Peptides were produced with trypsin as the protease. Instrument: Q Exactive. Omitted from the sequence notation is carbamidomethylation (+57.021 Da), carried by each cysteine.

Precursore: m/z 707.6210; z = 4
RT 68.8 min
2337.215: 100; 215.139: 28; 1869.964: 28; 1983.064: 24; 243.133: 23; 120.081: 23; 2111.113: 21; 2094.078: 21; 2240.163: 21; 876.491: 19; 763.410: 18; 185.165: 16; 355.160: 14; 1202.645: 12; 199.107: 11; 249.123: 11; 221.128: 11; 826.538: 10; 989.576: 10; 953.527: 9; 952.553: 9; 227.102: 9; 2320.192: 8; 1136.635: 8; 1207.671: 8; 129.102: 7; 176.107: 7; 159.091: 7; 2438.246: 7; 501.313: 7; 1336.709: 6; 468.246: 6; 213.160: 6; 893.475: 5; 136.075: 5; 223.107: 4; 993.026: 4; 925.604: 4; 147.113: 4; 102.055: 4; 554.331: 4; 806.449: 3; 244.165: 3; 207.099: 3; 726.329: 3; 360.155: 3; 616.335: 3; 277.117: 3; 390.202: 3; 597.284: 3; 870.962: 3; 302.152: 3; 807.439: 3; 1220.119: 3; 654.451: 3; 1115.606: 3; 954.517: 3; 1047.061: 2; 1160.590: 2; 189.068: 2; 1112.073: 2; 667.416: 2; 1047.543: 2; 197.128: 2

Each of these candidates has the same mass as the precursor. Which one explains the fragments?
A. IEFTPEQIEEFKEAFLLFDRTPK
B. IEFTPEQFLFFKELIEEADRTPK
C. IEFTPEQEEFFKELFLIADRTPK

A fits best. The counts of b and y ions that match are 20 for A, 11 for B and 11 for C.

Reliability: very strong
Peaks accounted for: 2337.215 (y19); 215.139 (a2); 1869.964 (y15); 1983.064 (y16); 243.133 (b2); 120.081 (imm. F); 2111.113 (y17); 2094.078 (y17-NH3); 2240.163 (y18); 876.491 (y7); 763.410 (y6); 355.160 (PEQ internal); 199.107 (TP internal); 249.123 (FT internal); 221.128 (FT-CO internal); 989.576 (y8); 227.102 (PE internal); 2320.192 (y19-NH3); 1136.635 (y9); 1207.671 (y10); 129.102 (y1-H2O); 2438.246 (y20); 501.313 (y4); 1336.709 (y11); 468.246 (PEQI internal); 147.113 (y1); 102.055 (imm. E); 806.449 (y13 2+); 244.165 (y2); 726.329 (PEQIEE internal); 616.335 (y5); 277.117 (EF internal); 390.202 (b3); 597.284 (PEQIE internal); 870.962 (y14 2+); 1047.061 (y17-H2O 2+); 1160.590 (y19-NH3 2+); 1112.073 (y18-NH3 2+); 1047.543 (y17-NH3 2+)